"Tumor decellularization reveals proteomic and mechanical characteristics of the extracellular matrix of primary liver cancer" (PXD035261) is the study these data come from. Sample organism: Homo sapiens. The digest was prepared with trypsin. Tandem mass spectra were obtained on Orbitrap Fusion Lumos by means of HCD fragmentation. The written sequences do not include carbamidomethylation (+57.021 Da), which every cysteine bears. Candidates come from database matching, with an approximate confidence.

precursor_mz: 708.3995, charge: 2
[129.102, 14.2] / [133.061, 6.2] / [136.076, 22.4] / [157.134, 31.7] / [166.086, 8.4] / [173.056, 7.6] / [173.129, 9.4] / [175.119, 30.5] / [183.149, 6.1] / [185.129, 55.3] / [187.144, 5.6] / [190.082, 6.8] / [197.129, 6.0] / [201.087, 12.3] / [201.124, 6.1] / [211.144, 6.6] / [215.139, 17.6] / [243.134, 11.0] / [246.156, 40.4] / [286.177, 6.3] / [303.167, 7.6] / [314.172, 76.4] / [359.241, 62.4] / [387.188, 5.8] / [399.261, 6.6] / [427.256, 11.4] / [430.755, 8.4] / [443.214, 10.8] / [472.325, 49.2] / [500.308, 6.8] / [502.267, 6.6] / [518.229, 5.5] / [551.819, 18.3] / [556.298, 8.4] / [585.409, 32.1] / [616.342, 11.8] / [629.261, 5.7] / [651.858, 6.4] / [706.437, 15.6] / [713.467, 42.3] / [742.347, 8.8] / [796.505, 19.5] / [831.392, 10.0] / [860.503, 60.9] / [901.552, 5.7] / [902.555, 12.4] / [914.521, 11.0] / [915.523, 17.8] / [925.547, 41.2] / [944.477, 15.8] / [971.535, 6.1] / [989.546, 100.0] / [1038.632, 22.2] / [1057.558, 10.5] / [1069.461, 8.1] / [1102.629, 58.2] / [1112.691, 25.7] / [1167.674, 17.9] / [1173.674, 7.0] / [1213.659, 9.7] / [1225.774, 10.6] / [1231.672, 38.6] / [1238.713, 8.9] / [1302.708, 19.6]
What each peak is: [(175.119, "y1 +R"), (246.156, "y2 +A"), (359.241, "y3 +L"), (472.325, "y4 +L"), (585.409, "y5 +L"), (713.467, "y6 +Q"), (860.503, "y7 +M[Oxidation]"), (430.755, "y7++"), (989.546, "y8 +E"), (1102.629, "y9 +L"), (551.819, "y9++"), (1231.672, "y10 +E"), (616.342, "y10++"), (1302.708, "y11 +A"), (651.858, "y11++"), (185.129, "b2 +IA"), (314.172, "b3 +E"), (427.256, "b4 +L"), (556.298, "b5 +E"), (831.392, "b7 +M[Oxidation]Q"), (944.477, "b8 +L"), (1057.558, "b9 +L"), (796.505, "y7-CH4SO"), (925.547, "y8-CH4SO"), (971.535, "y8-H2O"), (1038.632, "y9-CH4SO"), (1167.674, "y10-CH4SO"), (1213.659, "y10-H2O"), (1238.713, "y11-CH4SO"), (157.134, "a2"), (286.177, "a3"), (399.261, "a4"), (201.087, "int(AE)"), (215.139, "int(EL-CO)"), (243.134, "int(EL)"), (443.214, "int(AELE)"), (502.267, "int(M[Oxidation]QLL)"), (518.229, "int(LEM[Oxidation]Q)")]
Top candidate: IAELEM[Oxidation]QLLLAR
Certainty: very high, 99%
Calculated monoisotopic mass: 1414.7854 Da
Backbone bonds with an ion: 11 of 11
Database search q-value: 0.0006
Protein: Sterol 26-hydroxylase, mitochondrial (CYP27A1, Q02318)
Protein's organism: Homo sapiens
Neutral mass: 1414.784 Da